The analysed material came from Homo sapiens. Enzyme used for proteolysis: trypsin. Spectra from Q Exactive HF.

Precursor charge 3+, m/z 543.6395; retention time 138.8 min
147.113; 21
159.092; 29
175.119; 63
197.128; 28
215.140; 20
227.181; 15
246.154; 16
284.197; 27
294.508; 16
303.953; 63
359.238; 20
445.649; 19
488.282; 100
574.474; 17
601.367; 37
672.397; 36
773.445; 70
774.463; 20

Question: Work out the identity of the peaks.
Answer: 175.119 y1 +R, 246.154 y2 +A, 359.238 y3 +L, 488.282 y4 +E, 601.367 y5 +I, 672.397 y6 +A, 773.445 y7 +T, 197.128 internal IT-H2O, 215.140 internal IT, 284.197 internal LGI, 159.092 Imm-W

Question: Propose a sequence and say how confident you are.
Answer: ADIWSLGITAIELAR (0.99)